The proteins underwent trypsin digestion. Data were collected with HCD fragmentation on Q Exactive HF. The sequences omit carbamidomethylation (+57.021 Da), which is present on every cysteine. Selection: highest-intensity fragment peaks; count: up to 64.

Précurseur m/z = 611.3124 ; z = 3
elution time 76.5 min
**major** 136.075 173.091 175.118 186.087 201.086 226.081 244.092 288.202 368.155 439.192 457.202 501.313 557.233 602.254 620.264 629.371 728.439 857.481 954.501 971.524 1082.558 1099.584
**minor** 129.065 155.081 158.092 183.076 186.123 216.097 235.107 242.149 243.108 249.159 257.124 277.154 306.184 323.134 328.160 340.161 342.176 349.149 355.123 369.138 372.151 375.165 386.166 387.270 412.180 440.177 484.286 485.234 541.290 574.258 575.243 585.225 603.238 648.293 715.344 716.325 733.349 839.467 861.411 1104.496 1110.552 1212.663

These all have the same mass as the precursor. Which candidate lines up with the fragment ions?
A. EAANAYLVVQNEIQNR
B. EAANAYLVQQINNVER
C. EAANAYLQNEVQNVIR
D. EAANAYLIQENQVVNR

Pick C, EAANAYLQNEVQNVIR.

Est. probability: 99%
Peak annotations:
- 136.075: immonium Y
- 158.092: y1-NH3
- 173.091: a2
- 175.118: y1
- 183.076: b2-H2O
- 186.087: internal-AN
- 201.086: b2
- 216.097: internal-NE-CO
- 226.081: internal-NE-H2O
- 235.107: internal-AY
- 242.149: internal-LQ
- 243.108: internal-QN
- 244.092: internal-NE
- 249.159: internal-YL-CO
- 257.124: internal-AAN
- 277.154: internal-YL
- 288.202: y2
- 328.160: internal-AANA
- 342.176: internal-VQN
- 349.149: internal-NAY
- 368.155: b4-H2O
- 369.138: b4-NH3
- 372.151: internal-QNE
- 386.166: b4
- 387.270: y3
- 439.192: b5-H2O
- 440.177: b5-NH3
- 457.202: b5
- 484.286: y4-NH3
- 485.234: internal-LQNE
- 501.313: y4
- 541.290: y9-H2O^2+
- 602.254: b6-H2O
- 603.238: b6-NH3
- 620.264: b6
- 629.371: y5
- 715.344: b7-H2O
- 716.325: b7-NH3
- 728.439: y6
- 733.349: b7
- 839.467: y7-H2O
- 857.481: y7
- 861.411: b8
- 954.501: y8-NH3
- 971.524: y8
- 1082.558: y9-NH3
- 1099.584: y9
- 1104.496: b10
- 1212.663: y10